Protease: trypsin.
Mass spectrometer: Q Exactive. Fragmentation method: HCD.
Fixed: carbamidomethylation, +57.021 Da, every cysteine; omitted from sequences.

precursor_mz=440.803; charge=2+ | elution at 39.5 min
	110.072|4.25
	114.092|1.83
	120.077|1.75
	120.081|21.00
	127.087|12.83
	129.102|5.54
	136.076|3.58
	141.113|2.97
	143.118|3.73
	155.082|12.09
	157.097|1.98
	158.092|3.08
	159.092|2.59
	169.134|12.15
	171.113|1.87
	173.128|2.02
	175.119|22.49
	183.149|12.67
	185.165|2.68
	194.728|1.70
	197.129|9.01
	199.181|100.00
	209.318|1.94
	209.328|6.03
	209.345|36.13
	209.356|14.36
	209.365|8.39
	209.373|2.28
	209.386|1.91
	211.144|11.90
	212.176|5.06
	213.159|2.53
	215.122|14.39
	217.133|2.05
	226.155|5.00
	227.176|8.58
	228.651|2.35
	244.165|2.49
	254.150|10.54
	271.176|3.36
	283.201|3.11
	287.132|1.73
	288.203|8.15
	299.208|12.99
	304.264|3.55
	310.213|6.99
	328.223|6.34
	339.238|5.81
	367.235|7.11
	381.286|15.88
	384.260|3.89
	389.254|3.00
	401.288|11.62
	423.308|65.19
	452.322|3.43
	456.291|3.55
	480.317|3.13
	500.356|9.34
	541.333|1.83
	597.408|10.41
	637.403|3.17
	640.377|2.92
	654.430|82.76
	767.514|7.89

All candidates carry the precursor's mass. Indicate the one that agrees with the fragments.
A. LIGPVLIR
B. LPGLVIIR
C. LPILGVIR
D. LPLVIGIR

LIGPVLIR, option A.

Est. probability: 99%
Peak identities: 127.087 is GP-CO internal | 143.118 is IG-CO internal | 155.082 is GP internal | 158.092 is y1-NH3 | 169.134 is PV-CO internal | 171.113 is IG internal | 175.119 is y1 | 185.165 is VL-CO internal | 197.129 is PV internal | 199.181 is a2 | 213.159 is VL internal | 227.176 is b2 | 254.150 is GPV internal | 271.176 is y2-NH3 | 288.203 is y2 | 299.208 is y5++ | 310.213 is PVL internal | 367.235 is IGPV internal | 384.260 is y7++ | 401.288 is y3 | 452.322 is a5 | 480.317 is b5 | 500.356 is y4 | 597.408 is y5 | 637.403 is y6-NH3 | 654.430 is y6 | 767.514 is y7